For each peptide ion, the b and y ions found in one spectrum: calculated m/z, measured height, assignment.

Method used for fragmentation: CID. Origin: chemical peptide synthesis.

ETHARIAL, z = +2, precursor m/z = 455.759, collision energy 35
132.102 2 y1
203.139 7 y2
231.098 1 b2
272.184 1 y5 2+
298.151 2 b5 2+
316.223 2 y3
340.714 100 y6 2+
354.693 7 b6 2+
368.156 7 b3
390.212 54 b7 2+
391.238 32 y7 2+
439.194 7 b4
472.324 12 y4
543.361 25 y5
595.295 3 b5
680.420 10 y6
708.379 4 b6
779.416 4 b7
781.468 3 y7

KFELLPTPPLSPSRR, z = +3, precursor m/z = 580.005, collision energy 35
175.119 1 y1
203.110 1 b3 2+
258.156 1 y4 2+
276.171 2 b2
301.672 1 y5 2+
331.220 1 y2
358.214 1 y6 2+
364.721 1 b6 2+
405.213 1 b3
406.741 1 y7 2+
415.245 1 b7 2+
418.252 1 y3
455.267 11 y8 2+
505.791 1 y9 2+
512.297 1 b9 2+
515.305 2 y4
518.297 3 b4
554.317 39 y10 2+
568.839 3 b10 2+
602.337 2 y5
610.859 19 y11 2+
612.355 2 b11 2+
631.381 11 b5
660.882 1 b12 2+
667.401 22 y12 2+
704.398 1 b13 2+
715.421 1 y6
728.434 1 b6
731.922 44 y13 2+
782.448 1 b14 2+
805.457 100 y14 2+
812.474 2 y7
829.482 3 b7
909.526 1 y8
926.535 1 b8
1010.574 1 y9
1023.587 1 b9
1107.627 1 y10
1136.671 1 b10
1220.711 1 y11
1223.703 1 b11
1320.756 1 b12

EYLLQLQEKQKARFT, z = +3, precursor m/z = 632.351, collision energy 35
267.134 1 y2
293.113 8 b2
311.687 1 y5 2+
375.716 2 y6 2+
406.197 6 b3
423.235 2 y3
439.764 37 y7 2+
494.272 11 y4
504.285 9 y8 2+
519.281 1 b4
568.315 17 y9 2+
573.314 1 b9 2+
622.367 3 y5
624.857 13 y10 2+
647.340 1 b5
688.886 87 y11 2+
701.390 1 b11 2+
736.909 6 b12 2+
745.428 100 y12 2+
750.426 5 y6
760.424 1 b6
801.970 77 y13 2+
814.960 1 b13 2+
878.521 1 y7
883.502 4 y14 2+
888.483 2 b7
888.494 2 b14 2+
1007.563 1 y8
1017.525 3 b8
1135.622 1 y9
1145.620 1 b9
1248.706 1 y10
1273.679 1 b10

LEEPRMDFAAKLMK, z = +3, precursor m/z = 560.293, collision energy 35
196.122 1 y3 2+
243.134 15 b2
260.170 1 y4 2+
278.153 1 y2
295.688 1 y5 2+
313.169 1 b5 2+
331.207 2 y6 2+
372.177 4 b3
391.237 2 y3
404.741 19 y7 2+
462.255 1 y8 2+
469.229 3 b4
509.737 2 b8 2+
519.332 3 y4
527.775 2 y9 2+
545.255 5 b9 2+
590.369 7 y5
605.825 4 y10 2+
625.330 1 b5
644.821 1 b11 2+
654.352 75 y11 2+
661.407 6 y6
701.363 6 b12 2+
718.873 100 y12 2+
756.371 1 b6
766.884 6 b13 2+
783.394 40 y13 2+
808.475 3 y7
871.398 10 b7
923.502 1 y8
1018.466 2 b8
1054.542 1 y9
1089.503 1 b9
1160.541 2 b10
1288.635 1 b11

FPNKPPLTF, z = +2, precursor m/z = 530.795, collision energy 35
166.086 4 y1
244.137 1 b4 2+
245.128 7 b2
267.134 15 y2
292.663 1 b5 2+
341.190 1 b6 2+
351.713 1 y6 2+
359.171 2 b3
380.218 1 y3
397.732 2 b7 2+
408.734 1 y7 2+
448.255 26 b8 2+
457.261 100 y8 2+
477.271 1 y4
487.266 11 b4
574.324 19 y5
584.319 1 b5
681.372 1 b6
702.419 6 y6
794.456 21 b7
816.461 26 y7
895.504 9 b8
913.514 4 y8

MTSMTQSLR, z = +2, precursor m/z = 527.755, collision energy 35
175.119 34 y1
233.095 20 b2
252.150 1 y4 2+
288.203 100 y2
320.127 4 b3
368.195 1 y6 2+
375.235 17 y3
411.711 6 y7 2+
451.168 6 b4
462.234 8 y8 2+
503.294 18 y4
552.216 4 b5
604.341 23 y5
680.274 16 b6
735.382 9 y6
767.306 16 b7
822.414 70 y7
880.390 18 b8
923.461 13 y8

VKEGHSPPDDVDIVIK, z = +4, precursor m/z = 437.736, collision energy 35
147.113 3 y1
179.110 1 b3 2+
180.136 1 y3 2+
184.436 1 b5 3+
213.447 1 b6 3+
228.171 1 b2
236.678 6 y4 2+
260.197 7 y2
276.150 1 b5 2+
278.149 1 b8 3+
294.192 17 y5 2+
316.491 3 b9 3+
343.726 7 y6 2+
354.833 10 b10 3+
357.213 1 b3
359.265 27 y3
368.193 1 b7 2+
387.856 53 b11 3+
401.239 4 y7 2+
414.235 3 b4
416.719 3 b8 2+
426.198 42 b12 3+
445.570 1 y12 3+
463.893 12 b13 3+
464.577 2 y13 3+
472.349 14 y4
474.233 7 b9 2+
496.916 11 b14 3+
531.746 100 b10 2+
534.611 9 b15 3+
550.290 8 y15 3+
551.294 4 b5
581.280 33 b11 2+
587.376 75 y5
599.322 4 y11 2+
638.794 25 b12 2+
667.851 1 y12 2+
686.445 3 y6
695.336 7 b13 2+
696.362 1 y13 2+
744.870 5 b14 2+
801.412 1 b15 2+
801.472 1 y7
1062.485 1 b10

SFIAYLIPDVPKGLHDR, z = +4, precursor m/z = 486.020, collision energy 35
143.073 1 y3 3+
175.119 1 y1
214.106 1 y3 2+
235.108 14 b2
242.473 1 y6 3+
274.824 1 y7 3+
290.146 1 y2
299.159 1 y5 2+
307.847 1 y8 3+
346.189 1 y9 3+
348.192 8 b3
378.540 58 y10 3+
411.733 1 y7 2+
416.235 8 y11 3+
419.229 5 b4
453.930 7 y12 3+
461.267 5 y8 2+
508.284 24 y13 3+
518.780 1 y9 2+
531.963 34 y14 3+
540.289 1 y4
567.307 100 y10 2+
582.292 3 b5
589.654 1 b16 3+
597.310 1 y5
618.681 1 y16 3+
623.849 12 y11 2+
672.882 1 b12 2+
680.391 14 y12 2+
695.376 22 b6
701.392 1 b13 2+
725.405 1 y6
761.922 12 y13 2+
797.441 1 y14 2+
808.460 4 b7
822.458 1 y7
826.464 1 b15 2+
883.977 1 b16 2+
921.526 1 y8
1020.540 1 b9
1036.553 1 y9

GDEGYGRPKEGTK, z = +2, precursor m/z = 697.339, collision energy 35
248.160 1 y2
302.098 1 b3
305.182 7 y3
359.120 1 b4
434.225 5 y4
436.751 1 y8 2+
518.283 1 y9 2+
522.183 1 b5
545.252 2 b10 2+
546.793 27 y10 2+
562.320 1 y5
579.205 1 b6
611.315 100 y11 2+
624.286 5 b12 2+
659.372 11 y6
735.306 13 b7
815.473 1 y7
872.495 9 y8
960.453 7 b9
1035.558 1 y9
1089.496 14 b10
1092.580 1 y10
1146.517 3 b11
1221.622 1 y11
1247.565 3 b12

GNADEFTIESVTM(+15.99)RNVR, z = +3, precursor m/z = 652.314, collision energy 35
243.109 6 b3
274.187 1 y2
346.187 1 y5 2+
358.136 3 b4
388.230 1 y3
396.711 3 y6 2+
446.245 2 y7 2+
487.178 6 b5
489.761 6 y8 2+
544.331 1 y4
554.282 15 y9 2+
610.824 16 y10 2+
634.247 36 b6
661.348 25 y11 2+
691.367 1 y5
734.882 73 y12 2+
735.294 73 b7
784.357 2 b14 2+
792.414 1 y6
799.404 60 y13 2+
841.378 1 b15 2+
848.378 4 b8
856.917 97 y14 2+
890.912 1 b16 2+
891.483 2 y7
892.436 100 y15 2+
949.457 1 y16 2+
977.421 1 b9
978.515 1 y8
1064.453 1 b10
1163.521 1 b11
1264.569 1 b12

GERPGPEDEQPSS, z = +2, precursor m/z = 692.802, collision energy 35
193.082 1 y2
290.135 38 y3
343.172 14 b3
418.193 2 y4
440.225 1 b4
484.209 1 b9 2+
497.247 2 b5
547.236 3 y5
548.239 7 b10 2+
594.299 1 b6
596.765 14 b11 2+
599.770 9 y11 2+
640.281 45 b12 2+
662.263 2 y6
664.292 1 y12 2+
723.342 4 b7
791.305 1 y7
838.369 6 b8
888.358 1 y8
945.380 1 y9
967.412 9 b9
1042.432 21 y10
1095.470 100 b10
1192.523 1 b11
1198.533 1 y11
1279.555 1 b12

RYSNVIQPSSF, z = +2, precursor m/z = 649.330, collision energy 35
253.118 4 y2
310.661 1 b5 2+
320.172 1 b2
340.150 1 y3
367.203 1 b6 2+
407.204 1 b3
431.233 1 b7 2+
437.203 88 y4
479.759 2 b8 2+
521.247 1 b4
523.275 1 b9 2+
565.262 22 y5
566.791 11 b10 2+
620.315 6 b5
678.346 4 y6
733.399 26 b6
777.414 1 y7
861.458 100 b7
891.457 1 y8
958.510 1 b8
978.489 1 y9
1045.542 3 b9
1132.575 1 b10

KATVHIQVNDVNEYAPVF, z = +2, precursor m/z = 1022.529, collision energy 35
301.187 1 b3
362.207 21 y3
400.255 2 b4
433.245 8 y4
496.288 2 b9 2+
537.314 4 b5
596.308 4 y5
603.336 1 b11 2+
650.398 9 b6
660.357 2 b12 2+
725.350 3 y6
778.457 7 b7
806.410 10 b14 2+
839.393 25 y7
841.928 78 b15 2+
877.525 11 b8
890.455 13 b16 2+
938.462 2 y8
939.989 100 b17 2+
958.481 3 y17 2+
991.568 11 b9
1053.489 1 y9
1106.595 10 b10
1167.532 2 y10
1205.664 11 b11
1266.600 1 y11
1319.707 6 b12
1394.659 3 y12
1448.749 7 b13
1507.743 3 y13
1611.812 19 b14
1644.802 2 y14
1682.850 71 b15
1743.870 1 y15
1844.918 1 y16

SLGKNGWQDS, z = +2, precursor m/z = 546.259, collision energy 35
201.123 21 b2
221.077 11 y2
258.145 1 b3
279.156 1 b6 2+
349.135 7 y3
372.195 1 b7 2+
386.240 3 b4
436.225 8 b8 2+
446.201 8 y8 2+
493.738 61 b9 2+
500.283 4 b5
502.743 8 y9 2+
535.215 4 y4
557.304 3 b6
592.236 2 y5
706.279 8 y6
743.383 16 b7
834.374 4 y7
871.442 29 b8
891.396 100 y8
986.469 1 b9
1004.480 1 y9